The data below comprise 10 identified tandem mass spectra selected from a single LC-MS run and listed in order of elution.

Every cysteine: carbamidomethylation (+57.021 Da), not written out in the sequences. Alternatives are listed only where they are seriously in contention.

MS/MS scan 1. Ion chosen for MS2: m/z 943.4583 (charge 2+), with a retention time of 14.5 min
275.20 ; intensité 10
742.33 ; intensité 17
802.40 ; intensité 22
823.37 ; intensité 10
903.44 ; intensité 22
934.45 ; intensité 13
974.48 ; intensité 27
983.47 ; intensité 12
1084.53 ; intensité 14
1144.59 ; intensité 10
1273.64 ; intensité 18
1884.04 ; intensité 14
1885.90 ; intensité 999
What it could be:
1) GAAAAAEAEVAATPAEDDKK 90%
Bonds covered: 5 of 19
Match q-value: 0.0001
Species: Periconia digitata
Labelled peaks:
mz,ion
974.48,y9
802.40,y7
903.44,y8
1273.64,y12
742.33,b9
1084.53,b13
934.45,p-H2O^2+
983.47,b12
1144.59,y11

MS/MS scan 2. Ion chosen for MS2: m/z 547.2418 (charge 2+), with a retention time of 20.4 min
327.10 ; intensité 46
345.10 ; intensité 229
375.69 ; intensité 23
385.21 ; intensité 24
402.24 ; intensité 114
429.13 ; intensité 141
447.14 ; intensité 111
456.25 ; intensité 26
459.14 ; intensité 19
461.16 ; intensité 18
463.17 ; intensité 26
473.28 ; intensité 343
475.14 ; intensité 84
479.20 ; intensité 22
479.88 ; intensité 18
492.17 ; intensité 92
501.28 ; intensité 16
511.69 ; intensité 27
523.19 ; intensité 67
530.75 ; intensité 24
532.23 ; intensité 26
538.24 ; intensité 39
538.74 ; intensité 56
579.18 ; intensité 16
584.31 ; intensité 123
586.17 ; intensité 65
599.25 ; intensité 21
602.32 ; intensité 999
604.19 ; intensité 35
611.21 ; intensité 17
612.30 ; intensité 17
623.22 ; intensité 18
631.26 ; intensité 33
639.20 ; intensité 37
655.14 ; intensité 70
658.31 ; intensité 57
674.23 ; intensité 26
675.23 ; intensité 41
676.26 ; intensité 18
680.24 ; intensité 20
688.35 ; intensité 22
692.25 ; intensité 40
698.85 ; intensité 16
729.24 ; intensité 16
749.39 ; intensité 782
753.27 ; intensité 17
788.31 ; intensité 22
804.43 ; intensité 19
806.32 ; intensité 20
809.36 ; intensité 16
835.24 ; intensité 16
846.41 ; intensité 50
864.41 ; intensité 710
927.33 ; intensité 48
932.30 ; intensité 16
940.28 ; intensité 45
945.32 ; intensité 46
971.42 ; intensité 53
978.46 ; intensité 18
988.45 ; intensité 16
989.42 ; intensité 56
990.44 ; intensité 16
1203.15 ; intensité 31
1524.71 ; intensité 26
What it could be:
1) DNDFEALNR 99%
Bonds covered: 6 of 8
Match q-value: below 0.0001
Species: Periconia digitata
Labelled peaks:
mz,ion
602.32,y5
749.39,y6
864.41,y7
473.28,y4
345.10,b3
584.31,y5-H2O
402.24,y3
492.17,b4
475.14,b4-NH3
538.74,p-NH3^2+
846.41,y7-H2O
675.23,b6-NH3
692.25,b6
538.24,p-H2O^2+
604.19,b5-NH3
674.23,b6-H2O
456.25,y4-NH3
385.21,y3-NH3
788.31,b7-NH3
978.46,y8

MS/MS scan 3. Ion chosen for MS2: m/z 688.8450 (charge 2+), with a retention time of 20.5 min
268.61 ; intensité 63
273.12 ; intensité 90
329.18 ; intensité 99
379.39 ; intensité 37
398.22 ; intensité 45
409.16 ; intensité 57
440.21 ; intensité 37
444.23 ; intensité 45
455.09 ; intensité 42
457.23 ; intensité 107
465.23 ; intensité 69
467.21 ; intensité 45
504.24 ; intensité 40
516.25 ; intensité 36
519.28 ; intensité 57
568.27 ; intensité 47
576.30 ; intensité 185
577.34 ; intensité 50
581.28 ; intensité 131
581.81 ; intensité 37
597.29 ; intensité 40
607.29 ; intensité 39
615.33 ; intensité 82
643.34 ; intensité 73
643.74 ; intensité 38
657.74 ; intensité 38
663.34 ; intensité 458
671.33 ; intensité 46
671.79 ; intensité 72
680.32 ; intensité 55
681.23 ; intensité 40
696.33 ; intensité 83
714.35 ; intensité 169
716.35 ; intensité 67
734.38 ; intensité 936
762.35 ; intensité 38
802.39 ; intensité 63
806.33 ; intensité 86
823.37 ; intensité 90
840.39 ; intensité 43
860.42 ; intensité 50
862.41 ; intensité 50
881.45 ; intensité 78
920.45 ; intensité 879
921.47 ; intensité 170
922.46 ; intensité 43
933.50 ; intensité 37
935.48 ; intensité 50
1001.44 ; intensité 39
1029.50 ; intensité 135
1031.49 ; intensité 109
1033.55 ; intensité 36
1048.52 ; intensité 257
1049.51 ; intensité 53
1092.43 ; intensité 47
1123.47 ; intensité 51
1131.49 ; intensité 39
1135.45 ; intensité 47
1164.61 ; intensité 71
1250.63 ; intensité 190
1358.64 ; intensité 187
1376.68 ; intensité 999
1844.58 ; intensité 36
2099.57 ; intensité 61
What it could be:
1) AGSIQWASGGVTSR 90%
Bonds covered: 6 of 13
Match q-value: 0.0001
Species: Periconia digitata
Labelled peaks:
mz,ion
1376.68,p
734.38,y8
920.45,y9
663.34,y7
1048.52,y10
576.30,y6
714.35,b7
1031.49,y10-NH3
457.23,b5
329.18,b4
696.33,b7-H2O
716.35,y8-H2O
519.28,y5
680.32,p-NH3^2+
840.39,b9-H2O
440.21,b5-NH3
516.25,y10-NH3^2+

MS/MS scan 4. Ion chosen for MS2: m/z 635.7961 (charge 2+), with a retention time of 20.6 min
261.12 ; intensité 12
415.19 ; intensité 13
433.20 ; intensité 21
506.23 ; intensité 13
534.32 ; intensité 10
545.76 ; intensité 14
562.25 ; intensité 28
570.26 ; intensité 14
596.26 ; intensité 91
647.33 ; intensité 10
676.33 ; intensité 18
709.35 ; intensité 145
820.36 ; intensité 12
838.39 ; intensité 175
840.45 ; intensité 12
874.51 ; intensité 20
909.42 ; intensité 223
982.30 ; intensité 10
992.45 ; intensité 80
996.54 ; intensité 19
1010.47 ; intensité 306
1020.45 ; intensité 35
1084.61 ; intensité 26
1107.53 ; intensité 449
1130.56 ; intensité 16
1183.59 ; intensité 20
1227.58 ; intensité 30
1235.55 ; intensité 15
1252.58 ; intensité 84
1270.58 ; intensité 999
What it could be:
1) YPTAELYEER 99%
Bonds covered: 7 of 9
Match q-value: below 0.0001
Species: Periconia digitata
Labelled peaks:
mz,ion
1270.58,p
1107.53,y9
1010.47,y8
909.42,y7
838.39,b7
709.35,y5
596.26,y4
992.45,y8-H2O
562.25,b5
433.20,b4
545.76,y9-NH3^2+
415.19,b4-H2O
261.12,b2

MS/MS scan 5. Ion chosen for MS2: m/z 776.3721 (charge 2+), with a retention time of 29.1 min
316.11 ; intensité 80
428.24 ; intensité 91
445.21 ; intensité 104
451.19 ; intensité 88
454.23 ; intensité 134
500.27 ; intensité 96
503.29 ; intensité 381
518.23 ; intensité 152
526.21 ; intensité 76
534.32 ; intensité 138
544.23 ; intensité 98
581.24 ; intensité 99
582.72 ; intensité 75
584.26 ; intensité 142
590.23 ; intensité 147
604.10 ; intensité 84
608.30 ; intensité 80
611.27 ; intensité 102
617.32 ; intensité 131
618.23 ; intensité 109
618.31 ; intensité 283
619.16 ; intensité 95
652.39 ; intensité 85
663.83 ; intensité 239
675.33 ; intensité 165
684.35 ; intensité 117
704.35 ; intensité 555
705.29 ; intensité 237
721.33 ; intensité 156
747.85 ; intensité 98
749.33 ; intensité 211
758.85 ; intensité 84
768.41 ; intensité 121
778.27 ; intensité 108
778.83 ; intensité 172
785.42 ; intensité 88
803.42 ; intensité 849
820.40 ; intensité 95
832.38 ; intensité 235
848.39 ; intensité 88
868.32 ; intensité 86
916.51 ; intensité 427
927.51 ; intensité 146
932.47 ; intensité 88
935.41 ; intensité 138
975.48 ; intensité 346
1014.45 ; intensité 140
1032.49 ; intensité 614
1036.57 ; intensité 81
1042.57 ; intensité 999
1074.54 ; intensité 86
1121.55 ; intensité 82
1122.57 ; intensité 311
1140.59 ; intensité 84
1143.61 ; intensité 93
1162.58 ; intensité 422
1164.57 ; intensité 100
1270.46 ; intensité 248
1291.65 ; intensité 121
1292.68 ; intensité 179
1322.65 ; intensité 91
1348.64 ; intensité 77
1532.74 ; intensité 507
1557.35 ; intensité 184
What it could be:
1) GFGGAMDLVSNPSATK 90%
Bonds covered: 7 of 15
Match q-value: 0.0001
Species: Periconia digitata
Labelled peaks:
mz,ion
803.42,y8
704.35,y7
916.51,y9
1162.58,y11
503.29,y5
749.33,b8
935.41,b10
617.32,y6
618.23,b7-H2O
747.85,y15^2+
820.40,a9
848.39,b9
785.42,y8-H2O
608.30,y12-H2O^2+

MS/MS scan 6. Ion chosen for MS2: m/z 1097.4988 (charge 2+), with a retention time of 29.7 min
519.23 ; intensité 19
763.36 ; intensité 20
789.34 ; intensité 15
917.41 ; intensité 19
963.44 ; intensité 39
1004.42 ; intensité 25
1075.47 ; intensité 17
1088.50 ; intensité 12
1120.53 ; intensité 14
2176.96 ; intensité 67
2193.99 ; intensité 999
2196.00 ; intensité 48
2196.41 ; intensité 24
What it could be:
1) IAEMEQSQSAGVEAMLNEEK 90%
Bonds covered: 7 of 19
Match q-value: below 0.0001
Species: Periconia digitata
Labelled peaks:
mz,ion
2193.99,p
963.44,y8
1004.42,b9
763.36,y6
917.41,b8
519.23,y4
1075.47,b10
789.34,b7
1088.50,p-H2O^2+

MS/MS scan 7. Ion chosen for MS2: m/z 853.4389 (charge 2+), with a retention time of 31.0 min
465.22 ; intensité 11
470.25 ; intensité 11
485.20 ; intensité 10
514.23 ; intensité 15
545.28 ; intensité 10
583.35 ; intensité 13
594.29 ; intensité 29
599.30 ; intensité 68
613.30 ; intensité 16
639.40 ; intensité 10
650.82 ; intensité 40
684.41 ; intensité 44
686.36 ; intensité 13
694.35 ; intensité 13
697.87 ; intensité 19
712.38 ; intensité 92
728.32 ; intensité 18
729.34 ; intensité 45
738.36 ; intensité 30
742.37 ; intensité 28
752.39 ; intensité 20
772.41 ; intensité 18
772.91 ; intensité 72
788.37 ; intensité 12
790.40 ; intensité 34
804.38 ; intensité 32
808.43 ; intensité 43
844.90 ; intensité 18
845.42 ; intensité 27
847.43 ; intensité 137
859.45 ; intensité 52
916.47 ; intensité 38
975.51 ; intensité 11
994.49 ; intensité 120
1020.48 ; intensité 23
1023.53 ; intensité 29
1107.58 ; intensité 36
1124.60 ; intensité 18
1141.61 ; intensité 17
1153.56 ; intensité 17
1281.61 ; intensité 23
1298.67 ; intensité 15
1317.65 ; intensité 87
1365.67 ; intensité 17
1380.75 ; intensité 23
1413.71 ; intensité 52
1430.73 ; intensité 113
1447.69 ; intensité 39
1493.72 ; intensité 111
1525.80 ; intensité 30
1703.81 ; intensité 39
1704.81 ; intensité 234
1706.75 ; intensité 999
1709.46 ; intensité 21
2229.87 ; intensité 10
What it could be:
1) IVQEEIFGPVCTVSK 99%
Bonds covered: 7 of 14
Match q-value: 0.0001
Species: Periconia digitata
Labelled peaks:
mz,ion
847.43,y8
994.49,y9
1493.72,y13
712.38,b6
599.30,b5
859.45,b7
916.47,b8
1107.58,y10
790.40,y7
738.36,y13-H2O^2+
594.29,y5
1365.67,y12

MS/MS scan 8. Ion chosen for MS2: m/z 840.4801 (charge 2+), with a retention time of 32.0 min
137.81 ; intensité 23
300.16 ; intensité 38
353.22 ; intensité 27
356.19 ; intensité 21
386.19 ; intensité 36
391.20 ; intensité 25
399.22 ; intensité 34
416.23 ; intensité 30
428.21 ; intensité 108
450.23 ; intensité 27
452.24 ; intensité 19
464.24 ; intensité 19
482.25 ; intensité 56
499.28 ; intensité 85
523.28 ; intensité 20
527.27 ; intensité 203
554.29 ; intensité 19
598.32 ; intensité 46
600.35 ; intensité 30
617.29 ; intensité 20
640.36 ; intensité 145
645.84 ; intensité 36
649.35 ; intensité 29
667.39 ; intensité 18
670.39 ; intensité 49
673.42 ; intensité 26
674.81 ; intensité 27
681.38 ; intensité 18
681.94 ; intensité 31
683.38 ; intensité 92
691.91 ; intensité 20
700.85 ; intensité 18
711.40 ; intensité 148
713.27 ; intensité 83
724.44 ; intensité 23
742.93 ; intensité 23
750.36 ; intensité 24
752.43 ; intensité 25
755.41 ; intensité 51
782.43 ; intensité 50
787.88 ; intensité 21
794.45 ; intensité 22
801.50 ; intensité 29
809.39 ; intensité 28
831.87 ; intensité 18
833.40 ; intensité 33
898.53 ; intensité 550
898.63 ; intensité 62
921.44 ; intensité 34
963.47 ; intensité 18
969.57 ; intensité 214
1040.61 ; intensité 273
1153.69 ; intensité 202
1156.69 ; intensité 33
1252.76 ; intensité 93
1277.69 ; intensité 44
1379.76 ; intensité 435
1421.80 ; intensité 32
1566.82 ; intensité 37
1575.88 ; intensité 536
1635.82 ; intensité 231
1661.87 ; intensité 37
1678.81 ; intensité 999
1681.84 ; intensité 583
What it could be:
1) AVEQVIAAPQGLTAIAK 90%
Bonds covered: 7 of 16
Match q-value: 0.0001
Species: Periconia digitata
Labelled peaks:
mz,ion
898.53,y9
1040.61,y11
969.57,y10
527.27,b5
1153.69,y12
711.40,b7
640.36,b6
428.21,b4
1252.76,y13
782.43,b8
300.16,b3
353.22,IAAP internal
673.42,y7

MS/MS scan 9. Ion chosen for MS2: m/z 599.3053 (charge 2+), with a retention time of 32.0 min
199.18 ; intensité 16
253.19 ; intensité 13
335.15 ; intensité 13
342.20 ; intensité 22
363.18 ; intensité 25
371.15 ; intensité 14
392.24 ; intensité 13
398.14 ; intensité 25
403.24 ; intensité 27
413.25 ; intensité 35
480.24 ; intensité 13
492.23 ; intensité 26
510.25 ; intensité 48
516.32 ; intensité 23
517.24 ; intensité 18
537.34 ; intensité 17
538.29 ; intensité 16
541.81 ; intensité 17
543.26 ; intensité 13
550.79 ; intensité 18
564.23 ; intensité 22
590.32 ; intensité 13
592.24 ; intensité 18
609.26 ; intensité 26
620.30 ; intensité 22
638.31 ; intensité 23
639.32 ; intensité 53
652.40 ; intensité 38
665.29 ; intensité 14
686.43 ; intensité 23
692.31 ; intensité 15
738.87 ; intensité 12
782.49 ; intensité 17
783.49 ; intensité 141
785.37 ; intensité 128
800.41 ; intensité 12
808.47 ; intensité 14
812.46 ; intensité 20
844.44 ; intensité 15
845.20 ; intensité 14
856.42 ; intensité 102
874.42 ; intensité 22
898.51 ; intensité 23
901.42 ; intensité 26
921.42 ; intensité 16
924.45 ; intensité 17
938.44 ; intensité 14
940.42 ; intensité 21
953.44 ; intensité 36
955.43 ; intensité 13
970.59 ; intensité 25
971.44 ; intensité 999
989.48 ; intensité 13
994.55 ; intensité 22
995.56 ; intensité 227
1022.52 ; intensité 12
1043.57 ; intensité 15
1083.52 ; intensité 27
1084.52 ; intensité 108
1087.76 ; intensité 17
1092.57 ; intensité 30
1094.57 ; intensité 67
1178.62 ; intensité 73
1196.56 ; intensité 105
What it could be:
1) LIDAFQFTDK 99%
Bonds covered: 7 of 9
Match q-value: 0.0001
Species: Periconia digitata
Labelled peaks:
mz,ion
971.44,y8
785.37,y6
1084.52,y9
856.42,y7
510.25,y4
953.44,y8-H2O
363.18,y3
638.31,y5
342.20,b3
620.30,y5-H2O
199.18,a2

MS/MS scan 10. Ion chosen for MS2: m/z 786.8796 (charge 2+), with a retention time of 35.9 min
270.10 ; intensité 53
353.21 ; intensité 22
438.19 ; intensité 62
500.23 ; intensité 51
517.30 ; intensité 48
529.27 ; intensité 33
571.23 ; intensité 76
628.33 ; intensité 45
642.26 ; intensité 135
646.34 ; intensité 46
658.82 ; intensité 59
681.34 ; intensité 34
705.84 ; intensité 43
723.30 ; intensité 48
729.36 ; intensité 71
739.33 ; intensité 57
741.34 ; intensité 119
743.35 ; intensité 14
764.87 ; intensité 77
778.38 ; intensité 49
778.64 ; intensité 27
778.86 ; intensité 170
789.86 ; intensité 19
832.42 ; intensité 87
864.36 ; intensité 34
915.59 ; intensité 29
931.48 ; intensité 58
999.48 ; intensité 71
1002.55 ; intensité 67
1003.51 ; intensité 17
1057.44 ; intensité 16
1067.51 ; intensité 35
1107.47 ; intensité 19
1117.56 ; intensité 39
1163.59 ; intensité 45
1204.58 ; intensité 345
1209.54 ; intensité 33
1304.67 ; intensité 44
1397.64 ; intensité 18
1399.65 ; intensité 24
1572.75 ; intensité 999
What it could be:
1) DPGVSDAVWEQLTR 99%
Bonds covered: 9 of 13
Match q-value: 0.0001
Species: Periconia digitata
Labelled peaks:
mz,ion
1572.75,p
1204.58,y10
642.26,b7
741.34,b8
832.42,y6
571.23,b6
729.36,y13^2+
1002.55,y8
438.19,b5-H2O
931.48,y7
270.10,b3
778.38,p-NH3^2+
517.30,y4
646.34,y5
628.33,y5-H2O
1117.56,y9

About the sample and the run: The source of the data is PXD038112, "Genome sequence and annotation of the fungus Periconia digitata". Sample source (organism): Periconia digitata. Sample details: strain: Y3 (CNCM I-4278); material: mycelium. Proteolytic enzyme: trypsin. The instrument in this experiment was timsTOF Pro.